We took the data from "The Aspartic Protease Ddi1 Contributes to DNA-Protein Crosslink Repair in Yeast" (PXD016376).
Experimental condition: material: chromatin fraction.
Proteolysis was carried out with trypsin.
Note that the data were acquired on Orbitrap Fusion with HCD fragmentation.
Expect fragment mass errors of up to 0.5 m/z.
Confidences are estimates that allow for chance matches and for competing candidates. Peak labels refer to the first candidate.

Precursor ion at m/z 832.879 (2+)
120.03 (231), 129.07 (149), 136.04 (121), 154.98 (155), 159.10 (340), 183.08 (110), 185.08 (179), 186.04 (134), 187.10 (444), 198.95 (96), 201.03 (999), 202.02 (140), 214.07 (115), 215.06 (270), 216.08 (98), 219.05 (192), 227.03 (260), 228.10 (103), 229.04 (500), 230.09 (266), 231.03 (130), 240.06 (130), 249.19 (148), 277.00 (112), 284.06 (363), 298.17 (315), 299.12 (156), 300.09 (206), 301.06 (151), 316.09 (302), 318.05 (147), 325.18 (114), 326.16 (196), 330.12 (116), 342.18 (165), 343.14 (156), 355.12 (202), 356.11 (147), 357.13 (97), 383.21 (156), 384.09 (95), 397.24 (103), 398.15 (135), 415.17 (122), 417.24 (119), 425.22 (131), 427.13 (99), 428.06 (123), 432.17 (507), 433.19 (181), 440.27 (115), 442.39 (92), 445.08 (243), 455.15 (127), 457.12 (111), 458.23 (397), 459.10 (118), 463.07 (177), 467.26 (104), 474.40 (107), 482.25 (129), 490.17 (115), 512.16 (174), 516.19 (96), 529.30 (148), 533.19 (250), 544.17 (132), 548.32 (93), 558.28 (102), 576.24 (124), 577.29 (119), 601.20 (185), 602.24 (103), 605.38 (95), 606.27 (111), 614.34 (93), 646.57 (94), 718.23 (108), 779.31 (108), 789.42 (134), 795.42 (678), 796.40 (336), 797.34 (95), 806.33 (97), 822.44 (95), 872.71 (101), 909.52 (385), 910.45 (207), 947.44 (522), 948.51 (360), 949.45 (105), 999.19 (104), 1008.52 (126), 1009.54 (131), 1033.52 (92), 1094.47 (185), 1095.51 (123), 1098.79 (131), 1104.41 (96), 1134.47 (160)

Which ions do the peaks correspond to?
y(2) at 219.05, y(3) at 318.05, y(5) at 544.17, y(6) at 601.20, b(2) at 215.06, b(3) at 316.09, b(4) at 463.07, b(5) at 576.24, b(3)-H2O at 298.17, b(4)-H2O at 445.08, b(5)-H2O at 558.28, b(8)-H2O at 947.44, b(10)-NH3 at 1104.41, a(2) at 187.10, a(5) at 548.32, immonium F at 120.03, b(8)-H2O 13C at 948.51

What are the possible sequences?
- DVTFLNDC[Carbamidomethyl]VGPEVEA (prob. 98%)

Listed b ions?
b2, b3, b4 and b5.

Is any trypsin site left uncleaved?
Count: 0.

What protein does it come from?
Phosphoglycerate kinase (PGK1, P00560), residues 91 to 105.